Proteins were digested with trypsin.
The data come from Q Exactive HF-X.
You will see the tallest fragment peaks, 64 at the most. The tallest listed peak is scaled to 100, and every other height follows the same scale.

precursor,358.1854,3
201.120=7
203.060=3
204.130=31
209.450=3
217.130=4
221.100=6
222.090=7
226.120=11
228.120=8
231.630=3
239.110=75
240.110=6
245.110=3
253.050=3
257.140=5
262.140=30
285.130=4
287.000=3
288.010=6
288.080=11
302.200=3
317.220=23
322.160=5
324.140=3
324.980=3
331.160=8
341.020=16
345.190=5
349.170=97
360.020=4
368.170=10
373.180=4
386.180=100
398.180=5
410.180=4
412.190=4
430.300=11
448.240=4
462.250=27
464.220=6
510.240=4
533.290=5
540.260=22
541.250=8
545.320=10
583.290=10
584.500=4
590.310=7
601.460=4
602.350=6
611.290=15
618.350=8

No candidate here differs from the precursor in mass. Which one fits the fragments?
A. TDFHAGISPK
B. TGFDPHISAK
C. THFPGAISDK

(C)

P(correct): 0.99
Peak labels: internal IS = 201.120, b2-H2O = 221.100, y4 2+ = 231.630, b2 = 239.110, y2-NH3 = 245.110, y2 = 262.140, y3-H2O = 331.160, y3 = 349.170, b3-H2O = 368.170, b3 = 386.180, y4 = 462.250, y5 = 533.290, y6 = 590.310, b6 = 611.290